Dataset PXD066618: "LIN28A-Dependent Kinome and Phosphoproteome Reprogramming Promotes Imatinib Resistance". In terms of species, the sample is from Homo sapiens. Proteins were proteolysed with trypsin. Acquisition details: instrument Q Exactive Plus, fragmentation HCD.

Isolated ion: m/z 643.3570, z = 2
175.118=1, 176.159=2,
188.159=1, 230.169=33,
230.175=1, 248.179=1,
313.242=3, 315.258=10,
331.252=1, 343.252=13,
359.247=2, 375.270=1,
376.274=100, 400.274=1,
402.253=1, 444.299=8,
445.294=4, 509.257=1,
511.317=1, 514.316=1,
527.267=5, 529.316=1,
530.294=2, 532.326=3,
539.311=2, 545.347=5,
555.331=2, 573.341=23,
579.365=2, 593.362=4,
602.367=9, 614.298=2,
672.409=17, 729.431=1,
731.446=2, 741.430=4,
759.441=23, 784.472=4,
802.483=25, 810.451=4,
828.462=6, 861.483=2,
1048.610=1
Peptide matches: {"[TMT6plex]-ITEVSC[Trioxidation]K[TMT6plex]": "very likely"}
Elemental formula: C48[13C]8H98N10[15N]2O19S | Bonds covered: 6 of 6 | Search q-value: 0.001 | Protein match: Proliferation marker protein Ki-67 (MKI67, P46013) | Neutral mass: 1284.699 Da
Fragment assignments: 230.17 (cleaved tag), 315.26 (a1), 343.25 (b1), 359.25 (y1-NH3), 376.27 (y1), 444.30 (b2), 509.26 (y2-H2O), 527.27 (y2), 545.35 (a3), 555.33 (b3-H2O), 573.34 (b3), 614.30 (y3), 672.41 (b4), 731.45 (a5), 741.43 (b5-H2O), 759.44 (b5)